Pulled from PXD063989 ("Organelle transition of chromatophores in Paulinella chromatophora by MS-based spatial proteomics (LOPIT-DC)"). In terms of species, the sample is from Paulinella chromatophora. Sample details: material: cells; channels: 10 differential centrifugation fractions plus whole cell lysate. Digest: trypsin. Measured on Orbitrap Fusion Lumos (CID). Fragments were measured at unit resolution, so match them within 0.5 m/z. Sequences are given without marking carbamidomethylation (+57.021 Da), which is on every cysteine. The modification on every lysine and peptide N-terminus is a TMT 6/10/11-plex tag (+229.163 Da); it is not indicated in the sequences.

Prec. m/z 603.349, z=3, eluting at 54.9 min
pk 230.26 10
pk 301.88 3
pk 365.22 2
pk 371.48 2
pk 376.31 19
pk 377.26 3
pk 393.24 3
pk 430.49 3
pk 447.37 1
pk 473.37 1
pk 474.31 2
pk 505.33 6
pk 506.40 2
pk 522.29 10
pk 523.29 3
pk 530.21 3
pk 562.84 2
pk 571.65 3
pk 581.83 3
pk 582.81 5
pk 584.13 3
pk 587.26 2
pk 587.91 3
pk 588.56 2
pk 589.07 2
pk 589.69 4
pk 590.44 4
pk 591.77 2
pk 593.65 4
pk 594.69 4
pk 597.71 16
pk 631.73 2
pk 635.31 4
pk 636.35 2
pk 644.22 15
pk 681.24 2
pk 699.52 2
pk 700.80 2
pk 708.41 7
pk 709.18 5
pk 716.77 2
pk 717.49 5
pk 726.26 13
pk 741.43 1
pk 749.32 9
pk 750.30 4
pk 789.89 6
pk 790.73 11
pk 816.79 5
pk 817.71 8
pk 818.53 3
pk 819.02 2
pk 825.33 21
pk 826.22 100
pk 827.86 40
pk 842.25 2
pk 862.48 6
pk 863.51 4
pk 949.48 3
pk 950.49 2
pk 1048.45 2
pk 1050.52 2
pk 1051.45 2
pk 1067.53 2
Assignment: YEINLSTRPEK - 99%
Chemical formula: C75[13C]8H136N18[15N]2O24; Calculated monoisotopic mass: 1807.0245 Da; Bond coverage: 9 of 10; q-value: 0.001
Annotated peaks: [(301.88, "y3++"), (376.31, "y1+"), (377.26, "y1+ isotope"), (393.24, "b1+"), (430.49, "y5++"), (505.33, "y2+"), (506.40, "y2+ isotope"), (522.29, "b2+"), (523.29, "b2+ isotope"), (587.26, "y8++"), (597.71, "parent-H2O+++"), (635.31, "b3+"), (636.35, "b3+ isotope"), (644.22, "y9++"), (749.32, "b4+"), (750.30, "b4+ isotope"), (862.48, "b5+"), (949.48, "b6+"), (950.49, "b6+ isotope")]